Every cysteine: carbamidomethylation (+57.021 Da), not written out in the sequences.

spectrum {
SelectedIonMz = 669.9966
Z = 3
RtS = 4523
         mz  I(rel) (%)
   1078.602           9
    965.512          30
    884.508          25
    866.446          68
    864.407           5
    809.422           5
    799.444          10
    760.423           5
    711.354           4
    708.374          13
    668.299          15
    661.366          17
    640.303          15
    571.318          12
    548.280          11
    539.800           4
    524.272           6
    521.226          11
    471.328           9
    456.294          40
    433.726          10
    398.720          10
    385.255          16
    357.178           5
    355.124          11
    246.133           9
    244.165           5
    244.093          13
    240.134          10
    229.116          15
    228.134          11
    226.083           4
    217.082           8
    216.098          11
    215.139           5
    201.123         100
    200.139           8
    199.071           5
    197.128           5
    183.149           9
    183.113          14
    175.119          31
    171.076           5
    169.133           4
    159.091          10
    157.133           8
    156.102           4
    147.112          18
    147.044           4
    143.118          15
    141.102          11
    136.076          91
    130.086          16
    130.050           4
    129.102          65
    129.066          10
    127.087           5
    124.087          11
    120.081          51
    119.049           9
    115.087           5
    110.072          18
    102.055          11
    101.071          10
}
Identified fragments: {"175.119": "y1 +R", "385.255": "y3 +PI", "456.294": "y4 +A", "571.318": "y5 +D", "708.374": "y6 +H", "809.422": "y7 +T", "866.446": "y8 +G", "433.726": "y8(2+)", "965.512": "y9 +V", "1078.602": "y10 +L", "539.800": "y10(2+)", "229.116": "b2 +DL", "201.123": "a2", "357.178": "ENL internal", "101.071": "Q immonium", "102.055": "E immonium", "110.072": "H immonium"}
Suggested sequence: DLNTDQENLVGTHDAPIR (very strong)
Precursor mass error: +1.1 ppm
Cleavages seen: 10 of 17
Protein's organism: Homo sapiens
Precursor neutral mass: 2006.968 Da

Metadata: Taxon: Homo sapiens. Recorded for this sample: strain: primary human umbilical vein endothelial cells (HUVEC); material: cells; extract: nuclear protein fraction; treatment: untreated control; method: Q Exactive, data-dependent label-free. Fragmentation was carried out by HCD.